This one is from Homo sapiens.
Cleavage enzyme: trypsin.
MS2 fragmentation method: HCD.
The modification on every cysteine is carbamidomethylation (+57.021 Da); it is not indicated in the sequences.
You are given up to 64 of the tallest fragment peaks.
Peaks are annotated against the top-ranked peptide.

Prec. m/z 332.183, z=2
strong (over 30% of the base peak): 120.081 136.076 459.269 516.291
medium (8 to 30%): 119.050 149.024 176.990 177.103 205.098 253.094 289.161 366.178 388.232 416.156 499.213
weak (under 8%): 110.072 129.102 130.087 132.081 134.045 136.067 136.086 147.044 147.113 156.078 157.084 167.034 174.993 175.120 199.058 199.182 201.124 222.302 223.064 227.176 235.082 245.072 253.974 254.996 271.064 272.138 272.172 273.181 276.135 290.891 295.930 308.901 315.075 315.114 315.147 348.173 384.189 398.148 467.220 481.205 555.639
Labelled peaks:
120.08,F immonium
516.29,y5
459.27,y4
205.10,b2
388.23,y3
177.10,a2
289.16,y2
175.12,y1
276.14,b3
272.14,y2-NH3
Best candidate: FGAVNR, probable
Modified residues: none | Elemental formula: C29H46N10O8 | Backbone bonds with an ion: 5 of 5 | Protein: Poly(U)-binding-splicing factor PUF60 (PUF60, Q9UHX1) | Organism: Homo sapiens | Measured neutral mass: 662.351 Da | Order taken from the database: none